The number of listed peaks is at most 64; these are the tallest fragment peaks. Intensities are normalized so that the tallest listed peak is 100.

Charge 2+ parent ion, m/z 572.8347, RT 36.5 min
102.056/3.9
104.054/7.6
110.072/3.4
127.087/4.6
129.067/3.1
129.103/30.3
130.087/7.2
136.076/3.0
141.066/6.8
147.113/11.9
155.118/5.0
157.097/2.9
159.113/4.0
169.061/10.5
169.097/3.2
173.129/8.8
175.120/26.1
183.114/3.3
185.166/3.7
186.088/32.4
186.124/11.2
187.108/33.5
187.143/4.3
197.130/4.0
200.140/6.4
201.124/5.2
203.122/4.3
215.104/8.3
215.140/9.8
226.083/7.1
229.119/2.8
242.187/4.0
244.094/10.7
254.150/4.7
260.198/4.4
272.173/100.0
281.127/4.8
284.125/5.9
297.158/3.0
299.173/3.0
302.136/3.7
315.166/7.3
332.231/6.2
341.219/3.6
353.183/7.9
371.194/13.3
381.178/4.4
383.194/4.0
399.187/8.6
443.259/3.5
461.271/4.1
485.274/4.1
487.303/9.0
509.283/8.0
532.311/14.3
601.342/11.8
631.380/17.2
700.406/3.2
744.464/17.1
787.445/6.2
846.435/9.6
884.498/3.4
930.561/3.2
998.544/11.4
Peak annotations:
y1 147.113
y2 260.198
y5 631.380
y6 744.464
y8 930.561
b2 215.104
b3 302.136
y1-H2O 129.103
y1-NH3 130.087
y2-H2O 242.187
y4-H2O 485.274
b3-H2O 284.125
b4-H2O 383.194
a2 187.108
Leading candidate: DVSVLKQDLK (almost certain, 99%)
Molecular formula: C50H89N13O17; Explained intensity: 26%; Backbone bonds with an ion: 6 of 9; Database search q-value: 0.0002; Observed mass: 1143.655 Da; Order not shown by the fragments: D1-V2, K6-D8

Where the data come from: Recorded for this sample: organism: Treponema sp. T19; material: cell pellet. Proteins were subjected to digestion with trypsin. The mass spectrometer was Q Exactive.